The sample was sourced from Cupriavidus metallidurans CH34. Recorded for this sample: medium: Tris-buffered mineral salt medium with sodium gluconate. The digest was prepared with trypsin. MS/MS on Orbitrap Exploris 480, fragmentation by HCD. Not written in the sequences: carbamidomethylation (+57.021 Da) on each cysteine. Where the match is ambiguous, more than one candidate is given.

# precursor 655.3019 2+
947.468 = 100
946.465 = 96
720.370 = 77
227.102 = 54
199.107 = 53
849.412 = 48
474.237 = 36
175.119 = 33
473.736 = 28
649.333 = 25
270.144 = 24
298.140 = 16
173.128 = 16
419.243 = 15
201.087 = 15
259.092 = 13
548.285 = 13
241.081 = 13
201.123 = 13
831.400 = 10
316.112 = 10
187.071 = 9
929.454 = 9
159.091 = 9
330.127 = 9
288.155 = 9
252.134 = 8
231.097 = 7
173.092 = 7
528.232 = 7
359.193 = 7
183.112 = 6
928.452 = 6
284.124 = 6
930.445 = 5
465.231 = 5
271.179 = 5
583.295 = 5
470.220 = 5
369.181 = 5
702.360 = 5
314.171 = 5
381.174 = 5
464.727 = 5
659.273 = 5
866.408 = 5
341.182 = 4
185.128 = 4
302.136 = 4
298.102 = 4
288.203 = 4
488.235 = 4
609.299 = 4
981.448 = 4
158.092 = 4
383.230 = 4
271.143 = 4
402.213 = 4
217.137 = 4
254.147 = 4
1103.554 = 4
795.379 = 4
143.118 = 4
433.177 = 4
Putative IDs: {"AAWDAWAAEYR": "90%"}
PTMs: none
Chemical formula: C61H80N16O17
Theoretical neutral mass: 1308.5887 Da
Matched intensity: 7%
Bonds covered: 5 of 10
Protein match: Protein nucleotidyltransferase YdiU (ydiU, Q1LM83)
Location: 451-461
Organism: Cupriavidus metallidurans
Neutral mass: 1308.589 Da
Order not shown by the fragments: A1-W3, A7-Y10
Peaks accounted for:
175.119,y1
609.299,y5
795.379,y6
866.408,y7
981.448,y8
158.092,y1-NH3
159.091,imm W